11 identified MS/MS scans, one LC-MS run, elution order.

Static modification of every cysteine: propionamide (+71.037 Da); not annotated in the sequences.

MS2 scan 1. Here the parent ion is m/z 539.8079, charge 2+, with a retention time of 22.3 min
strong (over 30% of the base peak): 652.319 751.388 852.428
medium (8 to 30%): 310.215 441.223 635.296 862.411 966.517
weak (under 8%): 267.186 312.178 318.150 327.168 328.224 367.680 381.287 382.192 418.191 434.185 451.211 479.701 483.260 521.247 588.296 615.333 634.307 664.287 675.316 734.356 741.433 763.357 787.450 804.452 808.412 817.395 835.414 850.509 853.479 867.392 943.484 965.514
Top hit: LLTVNPEHR [very strong]
Modified residues: none
Molecular formula: C47H79N15O14
Protein's organism: Homo sapiens
Identified fragments:
| m/z | ion |
|---|---|
| 310.22 | b_3-H2O+ |
| 312.18 | y_2+ |
| 318.15 | y_5-NH3++ |
| 328.22 | b_3+ |
| 367.68 | y_6-NH3++ |
| 441.22 | y_3+ |
| 483.26 | y_8++ |
| 521.25 | y_4-NH3+ |
| 634.31 | y_5-H2O+ |
| 635.30 | y_5-NH3+ |
| 652.32 | y_5+ |
| 734.36 | y_6-NH3+ |
| 751.39 | y_6+ |
| 835.41 | y_7-NH3+ |
| 852.43 | y_7+ |
| 965.51 | y_8+ |

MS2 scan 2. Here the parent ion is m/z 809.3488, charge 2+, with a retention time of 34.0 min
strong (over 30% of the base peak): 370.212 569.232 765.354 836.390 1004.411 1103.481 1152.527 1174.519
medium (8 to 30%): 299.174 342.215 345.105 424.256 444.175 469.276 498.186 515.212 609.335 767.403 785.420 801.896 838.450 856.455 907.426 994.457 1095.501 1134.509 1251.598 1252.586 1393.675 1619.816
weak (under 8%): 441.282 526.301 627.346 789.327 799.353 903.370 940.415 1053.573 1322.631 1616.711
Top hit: DNDVAVTNCAM(ox)SYK [strong]
Modified residues: oxidation on M11
Molecular formula: C65H104N18O26S2
Protein's organism: Homo sapiens
Identified fragments:
| m/z | ion |
|---|---|
| 345.11 | b_3+ |
| 444.18 | b_4+ |
| 498.19 | b_5-NH3+ |
| 515.21 | b_5+ |
| 789.33 | y_6+ |
| 903.37 | y_7+ |
| 940.42 | y_8-CH4SO+ |
| 1004.41 | y_8+ |
| 1103.48 | y_9+ |
| 1174.52 | y_10+ |

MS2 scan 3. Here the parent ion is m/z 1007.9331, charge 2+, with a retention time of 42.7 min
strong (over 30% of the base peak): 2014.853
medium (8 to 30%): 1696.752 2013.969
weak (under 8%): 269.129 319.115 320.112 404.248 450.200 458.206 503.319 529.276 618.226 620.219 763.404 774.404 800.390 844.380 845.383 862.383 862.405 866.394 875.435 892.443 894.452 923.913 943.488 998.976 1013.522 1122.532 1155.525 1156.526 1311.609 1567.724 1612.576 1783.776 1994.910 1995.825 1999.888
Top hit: CGSPSDSSTTEEMEVAVSK [strong]
Modified residues: only the fixed ones
Molecular formula: C79H131N21O36S2
Protein's organism: Homo sapiens
Identified fragments:
| m/z | ion |
|---|---|
| 404.25 | y_4+ |
| 503.32 | y_5+ |
| 618.23 | b_6+ |
| 763.40 | y_7+ |
| 892.44 | y_8+ |
| 1122.53 | y_10+ |
| 1696.75 | y_16+ |
| 1783.78 | y_17+ |
| 2014.85 | prec+ |

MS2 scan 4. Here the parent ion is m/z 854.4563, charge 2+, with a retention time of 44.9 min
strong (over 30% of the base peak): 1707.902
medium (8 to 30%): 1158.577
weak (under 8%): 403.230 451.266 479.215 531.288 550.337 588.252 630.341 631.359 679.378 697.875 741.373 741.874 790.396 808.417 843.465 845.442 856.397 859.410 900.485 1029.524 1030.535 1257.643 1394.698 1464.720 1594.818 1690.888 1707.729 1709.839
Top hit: ILSHVEEGNVVQLDR [very strong]
Modified residues: none
Molecular formula: C73H122N22O25
Protein's organism: Homo sapiens
Identified fragments:
| m/z | ion |
|---|---|
| 403.23 | y_3+ |
| 451.27 | b_4+ |
| 531.29 | y_4+ |
| 550.34 | b_5+ |
| 679.38 | b_6+ |
| 741.37 | y_13++ |
| 741.87 | y_13++ 13C |
| 808.42 | b_7+ |
| 843.47 | y_7+ |
| 845.44 | prec-H2O++ |
| 900.49 | y_8+ |
| 1029.52 | y_9+ |
| 1030.54 | y_9+ 13C |
| 1158.58 | y_10+ |
| 1257.64 | y_11+ |
| 1394.70 | y_12+ |
| 1464.72 | y_13-NH3+ |
| 1594.82 | y_14+ |
| 1707.90 | prec+ |

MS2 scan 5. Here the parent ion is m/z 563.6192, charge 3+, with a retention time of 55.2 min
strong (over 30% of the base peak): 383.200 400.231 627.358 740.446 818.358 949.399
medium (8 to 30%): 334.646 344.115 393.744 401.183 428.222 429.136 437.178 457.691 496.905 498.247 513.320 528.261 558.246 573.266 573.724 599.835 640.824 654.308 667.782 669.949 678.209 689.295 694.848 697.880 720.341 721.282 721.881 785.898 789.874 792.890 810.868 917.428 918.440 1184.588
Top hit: NDFKPDTMINLPQR [strong]
Modified residues: none
Molecular formula: C73H117N21O23S
Protein's organism: Homo sapiens
Identified fragments:
| m/z | ion |
|---|---|
| 383.20 | y_3-NH3+ |
| 400.23 | y_3+ |
| 513.32 | y_4+ |
| 627.36 | y_5+ |
| 721.88 | y_12-NH3++ |
| 740.45 | y_6+ |
| 818.36 | b_7+ |
| 949.40 | b_8+ |
| 1184.59 | y_10+ |

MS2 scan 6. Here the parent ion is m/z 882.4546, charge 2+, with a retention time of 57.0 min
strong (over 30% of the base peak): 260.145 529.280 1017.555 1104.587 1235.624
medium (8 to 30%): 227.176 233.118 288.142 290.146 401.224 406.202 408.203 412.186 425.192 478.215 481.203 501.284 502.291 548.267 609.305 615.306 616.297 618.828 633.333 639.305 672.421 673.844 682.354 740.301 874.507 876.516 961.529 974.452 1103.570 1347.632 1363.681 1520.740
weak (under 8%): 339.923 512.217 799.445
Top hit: CIIQMSGSTTTIVNPK [strong]
Modified residues: only the fixed ones
Molecular formula: C74H130N20O25S2
Protein's organism: Homo sapiens
Identified fragments:
| m/z | ion |
|---|---|
| 227.18 | int II |
| 260.15 | a_2+ |
| 288.14 | b_2+ |
| 401.22 | b_3+ |
| 501.28 | a_4+ |
| 529.28 | b_4+ |
| 609.31 | y_12-H2O++ |
| 673.84 | y_13-NH3++ |
| 682.35 | y_13++ |
| 974.45 | b_9-H2O+ |
| 1017.56 | y_10+ |
| 1104.59 | y_11+ |
| 1235.62 | y_12+ |
| 1363.68 | y_13+ |
| 1520.74 | b_14+ |

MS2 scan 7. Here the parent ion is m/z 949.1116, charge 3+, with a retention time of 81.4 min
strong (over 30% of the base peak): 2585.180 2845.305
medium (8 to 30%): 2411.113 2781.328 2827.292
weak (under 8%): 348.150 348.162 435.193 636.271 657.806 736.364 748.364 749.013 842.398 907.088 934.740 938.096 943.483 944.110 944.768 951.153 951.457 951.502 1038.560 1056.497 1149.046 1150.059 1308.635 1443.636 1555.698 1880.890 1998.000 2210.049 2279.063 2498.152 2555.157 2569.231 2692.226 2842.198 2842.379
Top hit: LM(ox)SSNSTDLPLNIECFMNDKDVSGK [strong]
Modified residues: oxidation on M2
Molecular formula: C118H193N31O44S3
Protein's organism: Homo sapiens
Identified fragments:
| m/z | ion |
|---|---|
| 348.16 | b_3+ |
| 435.19 | b_4+ |
| 636.27 | b_6+ |
| 657.81 | y_11++ |
| 1149.05 | y_20++ |
| 1443.64 | y_12+ |
| 1880.89 | y_16+ |
| 2210.05 | y_19+ |
| 2279.06 | y_20-H2O+ |
| 2411.11 | y_21+ |
| 2498.15 | y_22+ |
| 2555.16 | b_22+ |
| 2585.18 | y_23+ |
| 2845.31 | prec+ |

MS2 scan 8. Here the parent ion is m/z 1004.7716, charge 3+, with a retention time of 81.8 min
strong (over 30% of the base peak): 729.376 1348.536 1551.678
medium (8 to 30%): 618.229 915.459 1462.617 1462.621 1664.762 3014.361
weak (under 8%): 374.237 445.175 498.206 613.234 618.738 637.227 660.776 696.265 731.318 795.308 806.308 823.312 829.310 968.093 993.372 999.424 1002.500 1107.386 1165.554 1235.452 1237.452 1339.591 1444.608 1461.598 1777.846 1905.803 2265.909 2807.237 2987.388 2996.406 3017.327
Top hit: SQM(ox)YSTDYDQILPDCYSWPEEVQK [very strong]
Modified residues: oxidation on M3
Molecular formula: C132H190N30O47S2
Protein's organism: Homo sapiens
Identified fragments:
| m/z | ion |
|---|---|
| 374.24 | y_3+ |
| 613.23 | b_5+ |
| 637.23 | int PDCYS |
| 696.27 | b_6-H2O+ |
| 729.38 | y_6+ |
| 823.31 | int PDCYSW |
| 829.31 | b_7+ |
| 915.46 | y_7+ |
| 1002.50 | y_8+ |
| 1107.39 | b_9+ |
| 1165.55 | y_9+ |
| 1235.45 | b_10+ |
| 1339.59 | y_10+ |
| 1348.54 | b_11+ |
| 1444.61 | b_12-NH3+ |
| 1461.60 | b_12+ |
| 1551.68 | y_12+ |
| 1664.76 | y_13+ |
| 1777.85 | y_14+ |
| 2265.91 | b_18-H2O+ |

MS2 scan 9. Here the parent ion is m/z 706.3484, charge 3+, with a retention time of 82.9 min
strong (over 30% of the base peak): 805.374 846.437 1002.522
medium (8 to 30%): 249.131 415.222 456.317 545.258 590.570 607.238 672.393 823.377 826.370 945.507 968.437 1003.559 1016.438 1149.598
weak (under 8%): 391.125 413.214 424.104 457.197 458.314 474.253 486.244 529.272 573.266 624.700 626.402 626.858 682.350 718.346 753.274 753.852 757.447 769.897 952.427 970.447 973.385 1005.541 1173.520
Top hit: VVDTFQDYFGVCSEPVIK [strong]
Modified residues: only the fixed ones
Molecular formula: C97H145N21O30S
Protein's organism: Homo sapiens
Identified fragments:
| m/z | ion |
|---|---|
| 415.22 | b_4+ |
| 456.32 | y_4+ |
| 672.39 | y_6+ |
| 805.37 | b_7+ |
| 846.44 | y_7+ |
| 945.51 | y_8+ |
| 968.44 | b_8+ |
| 1002.52 | y_9+ |
| 1149.60 | y_10+ |

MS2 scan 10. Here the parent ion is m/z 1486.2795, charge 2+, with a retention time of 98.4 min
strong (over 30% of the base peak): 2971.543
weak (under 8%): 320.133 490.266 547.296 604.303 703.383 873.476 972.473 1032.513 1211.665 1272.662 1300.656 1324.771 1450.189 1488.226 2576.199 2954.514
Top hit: LQDAFSALGQSCLLELPQIAVVGGQSAGK [strong]
Modified residues: only the fixed ones
Molecular formula: C130H215N35O42S
Protein's organism: Homo sapiens
Identified fragments:
| m/z | ion |
|---|---|
| 490.27 | y_5+ |
| 604.30 | y_7+ |
| 703.38 | y_8+ |
| 873.48 | y_10+ |
| 1211.67 | y_13+ |
| 1272.66 | y_25++ |
| 1324.77 | y_14+ |
| 2971.54 | prec+ |

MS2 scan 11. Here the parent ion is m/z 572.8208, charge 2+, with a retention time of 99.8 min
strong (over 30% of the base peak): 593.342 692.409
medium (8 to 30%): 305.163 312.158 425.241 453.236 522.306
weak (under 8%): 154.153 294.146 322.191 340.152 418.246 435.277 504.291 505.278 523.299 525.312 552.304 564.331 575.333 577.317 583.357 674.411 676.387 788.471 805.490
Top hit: (pyro)-QDLLVASLFR [very strong]
Modified residues: cyclisation to pyroglutamate on the N-terminus
Molecular formula: C53H85N13O15
Protein's organism: Homo sapiens
Identified fragments:
| m/z | ion |
|---|---|
| 305.16 | y_2-NH3+ |
| 312.16 | a_3+ |
| 322.19 | y_2+ |
| 340.15 | b_3+ |
| 418.25 | y_3-NH3+ |
| 425.24 | a_4+ |
| 435.28 | y_3+ |
| 453.24 | b_4+ |
| 504.29 | y_4-H2O+ |
| 505.28 | y_4-NH3+ |
| 522.31 | y_4+ |
| 552.30 | b_5+ |
| 575.33 | y_5-H2O+ |
| 593.34 | y_5+ |
| 692.41 | y_6+ |
| 788.47 | y_7-NH3+ |
| 805.49 | y_7+ |

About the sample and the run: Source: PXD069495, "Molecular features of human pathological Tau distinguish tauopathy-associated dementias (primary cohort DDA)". The sample was taken from Homo sapiens. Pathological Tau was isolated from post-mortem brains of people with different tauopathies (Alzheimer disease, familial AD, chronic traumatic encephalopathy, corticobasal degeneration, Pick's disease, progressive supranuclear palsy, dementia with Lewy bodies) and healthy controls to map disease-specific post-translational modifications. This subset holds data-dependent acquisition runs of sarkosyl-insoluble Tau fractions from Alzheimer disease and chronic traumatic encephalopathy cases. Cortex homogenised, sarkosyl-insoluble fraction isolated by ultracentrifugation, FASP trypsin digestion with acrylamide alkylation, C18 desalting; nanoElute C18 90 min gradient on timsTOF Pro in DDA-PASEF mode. The sample: material: cerebral cortex; clinical group: chronic traumatic encephalopathy; extract: sarkosyl-insoluble fraction. Protein digestion was performed with trypsin. The data come from timsTOF Pro.